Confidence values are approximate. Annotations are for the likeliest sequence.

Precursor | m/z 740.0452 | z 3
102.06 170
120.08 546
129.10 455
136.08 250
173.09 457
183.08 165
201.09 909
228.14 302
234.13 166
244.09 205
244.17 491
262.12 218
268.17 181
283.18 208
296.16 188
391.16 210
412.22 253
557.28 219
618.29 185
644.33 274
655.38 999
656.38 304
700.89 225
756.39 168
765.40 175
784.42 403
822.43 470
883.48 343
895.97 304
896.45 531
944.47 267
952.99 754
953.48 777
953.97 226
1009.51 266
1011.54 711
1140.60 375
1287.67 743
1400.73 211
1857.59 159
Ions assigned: 102.06 (a1+); 120.08 (F immonium); 129.10 (y1-H2O+); 173.09 (a2+); 183.08 (b2-H2O+); 201.09 (b2+); 228.14 (int IN); 234.13 (int NF-CO); 244.09 (int DQ); 244.17 (y2+); 262.12 (int NF); 283.18 (int PGK); 296.16 (b3-H2O+); 391.16 (int FDQ); 412.22 (int EPGK); 557.28 (b5-H2O+); 644.33 (y12++); 655.38 (y6+); 700.89 (y13++); 756.39 (y14-NH3++); 784.42 (y7+); 822.43 (y15++); 883.48 (y8+); 895.97 (y16++); 944.47 (y17-NH3++); 952.99 (y17++); 1009.51 (y18++); 1011.54 (y10+); 1140.60 (y11+); 1287.67 (y12+); 1400.73 (y13+)
Candidates, best first:
1. EAINFDQIFEGAVEPGKEPK | confident, 99%
Modified residues: none
Elemental formula: C100H152N24O33
Mass error: +8.3 ppm
Intensity explained: 81%
Cleavages seen: 12 of 19
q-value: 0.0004
Measured neutral mass: 2217.114 Da

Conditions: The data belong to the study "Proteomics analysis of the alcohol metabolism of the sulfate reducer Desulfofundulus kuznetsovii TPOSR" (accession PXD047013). The sample is from Desulfofundulus sp. TPOSR. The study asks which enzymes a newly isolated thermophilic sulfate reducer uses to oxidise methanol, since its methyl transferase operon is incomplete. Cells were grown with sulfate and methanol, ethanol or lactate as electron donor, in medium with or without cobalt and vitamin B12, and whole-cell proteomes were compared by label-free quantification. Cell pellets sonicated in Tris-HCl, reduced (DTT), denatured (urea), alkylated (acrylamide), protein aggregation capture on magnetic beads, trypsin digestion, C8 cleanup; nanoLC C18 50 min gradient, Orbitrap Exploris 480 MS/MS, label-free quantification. Sample details: strain: TPOSR (DSM 110707); genome: GCF_011393055.1; material: cells; treatment: methanol (20 mM) as electron donor; time: mid-exponential phase. Digestion protease: trypsin. Tandem mass spectra were obtained on Orbitrap Exploris 480 by means of HCD fragmentation.